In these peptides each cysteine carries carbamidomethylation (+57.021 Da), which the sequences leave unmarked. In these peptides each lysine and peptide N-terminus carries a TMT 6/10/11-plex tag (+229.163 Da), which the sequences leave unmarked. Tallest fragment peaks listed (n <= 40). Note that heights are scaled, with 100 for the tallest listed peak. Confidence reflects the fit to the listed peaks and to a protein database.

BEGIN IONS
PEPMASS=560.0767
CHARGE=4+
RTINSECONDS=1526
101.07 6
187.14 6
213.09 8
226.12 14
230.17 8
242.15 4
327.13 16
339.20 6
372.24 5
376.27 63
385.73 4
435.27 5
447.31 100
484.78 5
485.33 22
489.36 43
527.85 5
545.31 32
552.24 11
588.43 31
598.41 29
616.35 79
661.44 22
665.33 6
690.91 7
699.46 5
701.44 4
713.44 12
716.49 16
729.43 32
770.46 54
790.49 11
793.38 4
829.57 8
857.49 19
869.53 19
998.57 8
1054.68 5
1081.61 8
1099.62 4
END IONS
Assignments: {"immonium Q": 101.07, "int. DP": 213.09, "int. QP": 226.12, "whole tag": 230.17, "int. IQ": 242.15, "int. PND": 327.13, "int. IQP": 339.20, "y1": 376.27, "y2": 489.36, "y7²⁺": 527.85, "b3": 545.31, "int. PNDPQ": 552.24, "y3": 588.43, "b4": 616.35, "int. PNDPQL": 665.33, "y10²⁺": 690.91, "y4-NH3": 699.46, "a5": 701.44, "y4": 716.49, "b5": 729.43, "y5": 829.57, "b6": 857.49, "y7": 1054.68}
Rank 1: SIDAIQPNDPQLQVIK [0.99]
Molecular formula: C94[13C]8H171N23[15N]2O30; Calculated mass: 2236.2833 Da; Precursor mass error: -2.5 ppm; Bond coverage: 10 of 15; From protein: Amidohydrolase-related domain-containing protein (CTHT_0019320, G0S318); Protein's organism: Chaetomium thermophilum; Neutral mass: 2236.278 Da

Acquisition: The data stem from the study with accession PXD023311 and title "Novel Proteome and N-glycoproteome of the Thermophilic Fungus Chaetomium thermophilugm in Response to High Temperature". The sample originates from Thermochaetoides thermophila. Experimental condition: strain: CGMCC 3.17990; material: mycelium; medium: CCM medium; time: 3 days growth; temperature: 30, 50 and 55 °C mixed in one TMT set; fraction: 3. Proteins were subjected to digestion with trypsin. Peptides were fragmented with HCD and the spectra were recorded on Q Exactive Plus.